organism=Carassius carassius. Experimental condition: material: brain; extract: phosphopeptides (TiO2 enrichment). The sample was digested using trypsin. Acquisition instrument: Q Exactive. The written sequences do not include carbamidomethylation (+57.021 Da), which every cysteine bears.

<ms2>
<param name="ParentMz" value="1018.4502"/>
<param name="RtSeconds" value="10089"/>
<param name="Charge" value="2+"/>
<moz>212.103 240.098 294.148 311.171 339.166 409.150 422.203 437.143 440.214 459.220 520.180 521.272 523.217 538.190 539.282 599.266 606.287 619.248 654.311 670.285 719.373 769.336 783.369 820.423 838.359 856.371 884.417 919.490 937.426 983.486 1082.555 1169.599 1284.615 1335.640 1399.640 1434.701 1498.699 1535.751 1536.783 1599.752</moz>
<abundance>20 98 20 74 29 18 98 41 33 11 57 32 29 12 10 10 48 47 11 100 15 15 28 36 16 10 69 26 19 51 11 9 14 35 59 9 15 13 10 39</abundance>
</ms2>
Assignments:
y_2 +M[Oxidation]K: 294.148
y_4 +ND: 523.217
y_5 +F: 670.285
y_6 +I: 783.369
y_7 +T: 884.417
y_8 +V: 983.486
y_9 +V: 1082.555
y_11 +DS: 1284.615
y_12 +D: 1399.640
y_13 +V: 1498.699
y_14 +T: 1599.752
b_4: 437.143
b_5 +T: 538.190
y_4-CH4SO: 459.220
y_5-CH4SO: 606.287
y_6-CH4SO: 719.373
y_7-CH4SO: 820.423
y_8-CH4SO: 919.490
y_12-CH4SO: 1335.640
y_13-CH4SO: 1434.701
y_14-CH4SO: 1535.751
b_3-H3PO4: 240.098
b_4-H3PO4: 339.166
b_5-H3PO4: 440.214
b_5-H2O: 520.180
b_6-H3PO4: 539.282
b_6-H2O: 619.248
b_7-H3PO4: 654.311
b_8-H3PO4: 769.336
b_9-H3PO4: 856.371
a_4: 409.150
Sequences that fit:
* [Acetyl]-AS[Phospho]GVTVDDSVVTIFNDM[Oxidation]K (very high, 99%)
PTMs: acetylation on the N-terminus, phosphorylation on S2 and oxidation on M17; Calculated mass: 2034.8857 Da; Share of listed intensity explained: 78%; Bond coverage: 11 of 17; Protein: Cofilin-2-like isoform X1 (LOC113114163, A0A6P6QUC6); Residues: 37-54; Precursor neutral mass: 2034.886 Da